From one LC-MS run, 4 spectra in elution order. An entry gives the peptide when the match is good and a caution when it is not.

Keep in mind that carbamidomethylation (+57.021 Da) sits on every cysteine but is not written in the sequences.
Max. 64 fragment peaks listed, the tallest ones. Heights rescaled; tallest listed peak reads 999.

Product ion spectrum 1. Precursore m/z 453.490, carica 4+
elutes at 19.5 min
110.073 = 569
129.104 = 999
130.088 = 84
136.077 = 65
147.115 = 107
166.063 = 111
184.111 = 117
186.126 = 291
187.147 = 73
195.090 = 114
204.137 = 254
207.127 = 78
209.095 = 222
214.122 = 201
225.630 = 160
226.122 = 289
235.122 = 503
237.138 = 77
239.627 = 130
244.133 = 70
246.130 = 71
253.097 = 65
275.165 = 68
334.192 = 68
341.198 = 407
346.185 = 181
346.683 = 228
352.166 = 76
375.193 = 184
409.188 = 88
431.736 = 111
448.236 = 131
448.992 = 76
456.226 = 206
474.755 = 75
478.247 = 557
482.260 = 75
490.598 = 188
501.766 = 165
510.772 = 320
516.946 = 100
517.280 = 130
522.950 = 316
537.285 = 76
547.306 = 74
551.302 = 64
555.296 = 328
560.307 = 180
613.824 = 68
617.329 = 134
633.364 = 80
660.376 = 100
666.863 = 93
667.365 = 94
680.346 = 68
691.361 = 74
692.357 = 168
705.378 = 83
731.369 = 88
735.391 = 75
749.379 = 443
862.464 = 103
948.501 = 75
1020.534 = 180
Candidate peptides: none found
Precursor neutral mass: 1809.931 Da

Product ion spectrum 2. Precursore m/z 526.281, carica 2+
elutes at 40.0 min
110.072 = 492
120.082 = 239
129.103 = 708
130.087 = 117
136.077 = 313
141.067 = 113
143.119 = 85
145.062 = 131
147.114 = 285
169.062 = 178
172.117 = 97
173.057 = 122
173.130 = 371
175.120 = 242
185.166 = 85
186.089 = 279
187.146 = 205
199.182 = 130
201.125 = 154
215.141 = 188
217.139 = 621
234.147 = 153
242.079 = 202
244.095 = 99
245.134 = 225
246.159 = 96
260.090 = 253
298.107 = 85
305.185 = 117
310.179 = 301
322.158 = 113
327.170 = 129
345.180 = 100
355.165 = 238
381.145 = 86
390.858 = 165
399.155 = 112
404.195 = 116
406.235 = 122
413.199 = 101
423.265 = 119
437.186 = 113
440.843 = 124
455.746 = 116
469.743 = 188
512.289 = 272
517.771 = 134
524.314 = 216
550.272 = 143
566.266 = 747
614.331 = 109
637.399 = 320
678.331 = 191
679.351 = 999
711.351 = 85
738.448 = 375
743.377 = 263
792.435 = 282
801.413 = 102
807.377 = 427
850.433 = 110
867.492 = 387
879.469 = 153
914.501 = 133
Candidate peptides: unknown
Precursor neutral mass: 1050.547 Da

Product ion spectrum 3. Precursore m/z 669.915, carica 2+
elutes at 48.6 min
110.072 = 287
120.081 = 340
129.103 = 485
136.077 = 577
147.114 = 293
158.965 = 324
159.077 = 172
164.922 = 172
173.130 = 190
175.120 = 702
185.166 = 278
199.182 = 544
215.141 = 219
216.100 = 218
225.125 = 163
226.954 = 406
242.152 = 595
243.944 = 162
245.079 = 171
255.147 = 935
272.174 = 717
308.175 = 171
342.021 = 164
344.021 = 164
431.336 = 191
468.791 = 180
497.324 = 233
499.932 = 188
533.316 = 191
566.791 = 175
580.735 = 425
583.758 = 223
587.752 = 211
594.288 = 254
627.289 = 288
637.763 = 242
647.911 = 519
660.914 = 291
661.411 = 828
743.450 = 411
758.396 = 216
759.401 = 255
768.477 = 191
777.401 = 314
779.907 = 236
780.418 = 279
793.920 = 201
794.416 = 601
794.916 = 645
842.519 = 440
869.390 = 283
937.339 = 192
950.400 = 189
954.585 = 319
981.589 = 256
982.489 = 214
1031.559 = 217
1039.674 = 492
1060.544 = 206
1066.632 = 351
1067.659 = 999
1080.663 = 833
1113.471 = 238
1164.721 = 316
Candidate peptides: unknown
Precursor neutral mass: 1337.815 Da

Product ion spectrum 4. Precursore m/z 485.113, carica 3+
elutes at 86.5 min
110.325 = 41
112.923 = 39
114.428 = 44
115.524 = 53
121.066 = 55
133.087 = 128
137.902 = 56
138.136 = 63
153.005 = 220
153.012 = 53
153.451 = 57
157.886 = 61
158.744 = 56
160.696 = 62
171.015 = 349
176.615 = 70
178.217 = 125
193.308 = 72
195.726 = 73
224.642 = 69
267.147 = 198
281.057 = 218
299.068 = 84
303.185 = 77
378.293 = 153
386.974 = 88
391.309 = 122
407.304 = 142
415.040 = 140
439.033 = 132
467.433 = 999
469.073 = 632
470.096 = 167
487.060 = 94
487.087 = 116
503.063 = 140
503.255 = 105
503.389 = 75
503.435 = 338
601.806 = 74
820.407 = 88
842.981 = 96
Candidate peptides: no peptide assigned
Precursor neutral mass: 1452.317 Da

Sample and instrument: Sampled organism(s): Homo sapiens. Recorded for this sample: strain: HEK293T; material: cells. The digesting enzyme was trypsin. The data come from Orbitrap Fusion Lumos.